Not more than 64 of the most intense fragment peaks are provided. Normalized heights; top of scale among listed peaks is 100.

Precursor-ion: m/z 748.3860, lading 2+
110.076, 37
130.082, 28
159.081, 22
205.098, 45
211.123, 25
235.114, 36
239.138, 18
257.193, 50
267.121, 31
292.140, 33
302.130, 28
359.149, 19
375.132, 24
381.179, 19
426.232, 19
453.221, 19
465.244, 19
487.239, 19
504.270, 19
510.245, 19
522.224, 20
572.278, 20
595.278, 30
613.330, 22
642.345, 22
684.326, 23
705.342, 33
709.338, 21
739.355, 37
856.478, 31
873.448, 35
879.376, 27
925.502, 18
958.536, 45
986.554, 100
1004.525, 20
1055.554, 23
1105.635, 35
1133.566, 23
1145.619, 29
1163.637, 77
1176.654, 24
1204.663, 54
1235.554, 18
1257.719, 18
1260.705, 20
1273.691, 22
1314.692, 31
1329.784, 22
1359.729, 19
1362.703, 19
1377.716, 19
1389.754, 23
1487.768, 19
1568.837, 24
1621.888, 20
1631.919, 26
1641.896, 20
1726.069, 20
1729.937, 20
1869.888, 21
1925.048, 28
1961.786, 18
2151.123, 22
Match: GFQPSRSIIFASW
Probability correct: 99%
Could also be: n/a
PTMs: none | Mass error: -3.0 ppm | Bond coverage: 5 of 12 | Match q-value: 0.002 | Precursor neutral mass: 1494.757 Da
Peaks accounted for:
110.076, 37 = none
130.082, 28 = none
159.081, 22 = none
205.098, 45 = b2
211.123, 25 = none
235.114, 36 = none
239.138, 18 = none
257.193, 50 = none
267.121, 31 = none
292.140, 33 = y2
302.130, 28 = none
359.149, 19 = none
375.132, 24 = none
381.179, 19 = none
426.232, 19 = none
453.221, 19 = none
465.244, 19 = none
487.239, 19 = none
504.270, 19 = none
510.245, 19 = y4
522.224, 20 = none
572.278, 20 = none
595.278, 30 = none
613.330, 22 = none
642.345, 22 = none
684.326, 23 = none
705.342, 33 = none
709.338, 21 = none
739.355, 37 = none
856.478, 31 = none
873.448, 35 = b8
879.376, 27 = none
925.502, 18 = none
958.536, 45 = none
986.554, 100 = b9
1004.525, 20 = none
1055.554, 23 = none
1105.635, 35 = none
1133.566, 23 = none
1145.619, 29 = y10-H2O
1163.637, 77 = y10
1176.654, 24 = a11
1204.663, 54 = b11
1235.554, 18 = none
1257.719, 18 = none
1260.705, 20 = none
1273.691, 22 = b12-H2O
1314.692, 31 = none
1329.784, 22 = none
1359.729, 19 = none
1362.703, 19 = none
1377.716, 19 = none
1389.754, 23 = none
1487.768, 19 = none
1568.837, 24 = none
1621.888, 20 = none
1631.919, 26 = none
1641.896, 20 = none
1726.069, 20 = none
1729.937, 20 = none
1869.888, 21 = none
1925.048, 28 = none
1961.786, 18 = none
2151.123, 22 = none

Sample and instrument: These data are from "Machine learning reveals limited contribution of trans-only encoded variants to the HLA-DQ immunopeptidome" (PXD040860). Sample from Homo sapiens. The sample: run type: fraction series; strain: IHW09052; material: HLA-homozygous B lymphoblastoid cells; medium: RPMI with 15% fetal bovine serum and sodium pyruvate; extract: HLA-DQ-bound peptides (SPVL3 antibody affinity eluate); fraction: RP-HPLC fraction 26. There was no protease digestion in this experiment. MS instrument: TripleTOF 5600.